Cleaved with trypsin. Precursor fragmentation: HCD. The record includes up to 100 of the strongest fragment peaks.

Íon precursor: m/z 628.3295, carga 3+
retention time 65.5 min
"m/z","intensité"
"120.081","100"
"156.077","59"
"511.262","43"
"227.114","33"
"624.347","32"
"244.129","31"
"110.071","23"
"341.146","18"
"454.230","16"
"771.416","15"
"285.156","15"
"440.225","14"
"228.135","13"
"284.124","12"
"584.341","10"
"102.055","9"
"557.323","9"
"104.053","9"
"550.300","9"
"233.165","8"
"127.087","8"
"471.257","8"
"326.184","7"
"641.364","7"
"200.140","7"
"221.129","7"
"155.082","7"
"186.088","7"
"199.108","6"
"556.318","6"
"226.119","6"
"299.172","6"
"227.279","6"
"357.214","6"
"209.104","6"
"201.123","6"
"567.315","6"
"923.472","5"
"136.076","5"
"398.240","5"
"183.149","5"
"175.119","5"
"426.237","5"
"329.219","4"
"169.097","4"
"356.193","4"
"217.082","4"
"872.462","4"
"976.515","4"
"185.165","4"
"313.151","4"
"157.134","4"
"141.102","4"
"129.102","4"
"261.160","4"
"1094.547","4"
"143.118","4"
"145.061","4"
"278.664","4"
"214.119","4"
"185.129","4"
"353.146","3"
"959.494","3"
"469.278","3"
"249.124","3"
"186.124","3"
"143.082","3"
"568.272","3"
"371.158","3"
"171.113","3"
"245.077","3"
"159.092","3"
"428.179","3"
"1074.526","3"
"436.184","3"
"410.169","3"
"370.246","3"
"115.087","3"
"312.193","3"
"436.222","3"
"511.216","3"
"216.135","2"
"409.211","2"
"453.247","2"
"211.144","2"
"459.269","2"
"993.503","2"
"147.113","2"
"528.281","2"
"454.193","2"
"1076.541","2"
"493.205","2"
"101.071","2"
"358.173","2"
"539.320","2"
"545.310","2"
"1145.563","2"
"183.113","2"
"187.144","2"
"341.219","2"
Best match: SGVINLGPADSTFLANVAH, high
Mods: none
Calculated monoisotopic mass: 1881.9585 Da
Observed mass: 1881.967 Da
Cleavage: one end was not made by the enzyme
Peaks accounted for:
immonium H	110.071
immonium F	120.081
int GP-CO	127.087
int PA-CO	141.102
int LG-CO	143.118
b2	145.061
int GP	155.082
y1	156.077
int LA-CO	157.134
int PA	169.097
int LG	171.113
int LA	185.129
int AN	186.088
int NV-CO	186.124
int IN-CO	200.140
y2-H2O	209.104
int NV	214.119
a3	216.135
int TF-CO	221.129
b3-H2O	226.119
y2	227.114
int IN	228.135
int FL-CO	233.165
b3	244.129
int TF	249.124
int FL	261.160
int PAD	284.124
int NLG	285.156
int LAN	299.172
y3	326.184
a4	329.219
int GPAD	341.146
int INL	341.219
int ANVA	356.193
b4	357.214
int PADS	371.158
int INLG	398.240
y4	440.225
b5-H2O	453.247
b5-NH3	454.230
b5	471.257
y5	511.262
b6-NH3	567.315
b6	584.341
y6	624.347
b7	641.364
y7	771.416
y8	872.462
y9	959.494
b11-H2O	993.503
y10	1074.526
b12-H2O	1094.547
y11	1145.563